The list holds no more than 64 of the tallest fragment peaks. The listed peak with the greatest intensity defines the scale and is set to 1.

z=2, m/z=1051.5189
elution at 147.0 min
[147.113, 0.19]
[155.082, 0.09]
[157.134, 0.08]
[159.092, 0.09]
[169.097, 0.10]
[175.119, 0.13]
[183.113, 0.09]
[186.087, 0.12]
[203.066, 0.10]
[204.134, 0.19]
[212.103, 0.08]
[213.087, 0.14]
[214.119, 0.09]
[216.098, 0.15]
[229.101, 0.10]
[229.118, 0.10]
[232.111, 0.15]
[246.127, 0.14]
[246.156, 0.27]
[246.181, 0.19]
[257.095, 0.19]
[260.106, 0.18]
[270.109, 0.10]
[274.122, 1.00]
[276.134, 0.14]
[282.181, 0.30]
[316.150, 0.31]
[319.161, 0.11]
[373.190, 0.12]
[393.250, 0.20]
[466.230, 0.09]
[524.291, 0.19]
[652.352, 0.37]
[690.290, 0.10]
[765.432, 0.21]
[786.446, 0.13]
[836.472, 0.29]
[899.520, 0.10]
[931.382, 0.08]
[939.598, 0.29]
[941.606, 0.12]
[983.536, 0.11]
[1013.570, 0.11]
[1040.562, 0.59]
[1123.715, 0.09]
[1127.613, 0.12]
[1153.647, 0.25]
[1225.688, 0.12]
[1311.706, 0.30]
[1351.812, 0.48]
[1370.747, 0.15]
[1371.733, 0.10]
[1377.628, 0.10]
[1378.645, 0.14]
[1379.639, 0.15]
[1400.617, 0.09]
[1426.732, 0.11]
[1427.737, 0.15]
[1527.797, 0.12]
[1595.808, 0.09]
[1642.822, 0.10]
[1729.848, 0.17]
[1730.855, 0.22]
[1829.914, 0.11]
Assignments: b2 = 274.12 | y10 = 1040.56 | y6 = 652.35 | y13 = 1311.71 | y8 = 836.47 | y11 = 1153.65 | y17 13C = 1730.86 | y7 = 765.43 | y3 = 393.25 | y2 = 246.18 | y1 = 147.11 | y4 = 524.29 | int. C[Carbamidomethyl]V = 260.11 | y17 = 1729.85 | y14 13C = 1427.74 | int. C[Carbamidomethyl]V-CO = 232.11 | a2 = 246.13 | int. GFA = 276.13 | y15 = 1527.80 | b3 = 373.19 | y9 = 983.54 | y14 = 1426.73 | int. SD = 203.07 | y16 = 1642.82 | b9-H2O = 931.38
Call: LC[Carbamidomethyl]VSDTDSALGFALGAMFVK
P(correct): 99%
Chemical formula: C93H148N22O29S2
Mass error: +0.4 ppm
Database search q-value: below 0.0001

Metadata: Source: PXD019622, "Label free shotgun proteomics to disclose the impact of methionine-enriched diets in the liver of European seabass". Source species: Dicentrarchus labrax. Sample conditions: material: liver; time: 85 days of feeding. Digest: trypsin. MS instrument: Q Exactive.